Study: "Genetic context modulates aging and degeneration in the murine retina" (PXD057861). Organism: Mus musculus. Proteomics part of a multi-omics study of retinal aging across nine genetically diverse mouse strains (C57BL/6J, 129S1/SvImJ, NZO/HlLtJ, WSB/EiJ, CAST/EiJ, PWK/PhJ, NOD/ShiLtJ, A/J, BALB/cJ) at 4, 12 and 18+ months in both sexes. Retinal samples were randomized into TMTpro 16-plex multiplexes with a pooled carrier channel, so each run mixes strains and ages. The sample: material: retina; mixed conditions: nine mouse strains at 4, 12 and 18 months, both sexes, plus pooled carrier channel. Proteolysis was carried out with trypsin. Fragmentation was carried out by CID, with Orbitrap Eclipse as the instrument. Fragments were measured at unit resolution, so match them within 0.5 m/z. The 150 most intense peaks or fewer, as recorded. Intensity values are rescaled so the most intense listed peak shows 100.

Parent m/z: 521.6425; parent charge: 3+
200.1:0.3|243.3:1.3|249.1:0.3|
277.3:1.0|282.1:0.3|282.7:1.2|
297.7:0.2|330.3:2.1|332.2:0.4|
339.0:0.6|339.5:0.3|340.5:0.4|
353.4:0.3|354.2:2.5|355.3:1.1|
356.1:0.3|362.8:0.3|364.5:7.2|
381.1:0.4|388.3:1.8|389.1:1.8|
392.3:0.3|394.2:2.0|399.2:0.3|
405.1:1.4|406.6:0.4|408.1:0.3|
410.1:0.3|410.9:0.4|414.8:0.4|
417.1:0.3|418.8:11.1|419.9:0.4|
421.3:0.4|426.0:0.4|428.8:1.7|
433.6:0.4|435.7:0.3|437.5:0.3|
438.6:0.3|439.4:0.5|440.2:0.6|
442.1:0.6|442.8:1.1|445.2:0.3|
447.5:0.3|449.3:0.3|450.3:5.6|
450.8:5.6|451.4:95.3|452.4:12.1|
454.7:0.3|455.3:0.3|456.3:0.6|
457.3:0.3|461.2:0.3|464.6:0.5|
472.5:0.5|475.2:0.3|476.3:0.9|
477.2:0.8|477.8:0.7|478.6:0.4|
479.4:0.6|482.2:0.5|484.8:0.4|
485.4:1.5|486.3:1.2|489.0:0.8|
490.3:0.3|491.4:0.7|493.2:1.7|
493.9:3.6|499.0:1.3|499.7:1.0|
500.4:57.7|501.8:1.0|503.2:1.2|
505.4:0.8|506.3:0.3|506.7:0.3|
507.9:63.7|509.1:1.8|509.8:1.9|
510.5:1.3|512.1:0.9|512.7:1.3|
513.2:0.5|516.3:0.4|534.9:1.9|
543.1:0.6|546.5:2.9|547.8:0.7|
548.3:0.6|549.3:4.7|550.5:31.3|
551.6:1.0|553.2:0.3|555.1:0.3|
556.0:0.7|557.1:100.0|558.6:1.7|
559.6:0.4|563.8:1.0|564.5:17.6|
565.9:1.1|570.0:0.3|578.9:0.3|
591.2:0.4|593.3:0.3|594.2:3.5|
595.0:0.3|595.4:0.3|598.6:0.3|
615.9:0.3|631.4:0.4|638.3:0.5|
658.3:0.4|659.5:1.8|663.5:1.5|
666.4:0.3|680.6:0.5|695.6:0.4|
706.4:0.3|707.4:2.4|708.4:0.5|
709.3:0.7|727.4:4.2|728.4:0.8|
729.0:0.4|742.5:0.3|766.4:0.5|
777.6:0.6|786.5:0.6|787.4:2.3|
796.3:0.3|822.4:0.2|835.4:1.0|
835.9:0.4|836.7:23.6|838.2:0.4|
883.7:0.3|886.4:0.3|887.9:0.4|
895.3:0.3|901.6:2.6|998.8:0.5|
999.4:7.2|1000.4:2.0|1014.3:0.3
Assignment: (+304.21)-SAMLEYLK(+304.21) - 99%
Matched intensity: 67%
Observed mass: 1561.906 Da
Peptide ends: one end was not made by the enzyme
Assignments: b4++ 354.2 | b5++ 418.8 | y1 451.4 | y1 M+1 452.4 | b6++ 500.4 | y6++ 550.5 | b7++ 557.1 | y2 564.5 | b3 594.2 | b4 707.4 | b4 M+1 708.4 | y3 727.4 | y3 M+1 728.4 | b5 836.7 | b6 999.4 | b6 M+1 1000.4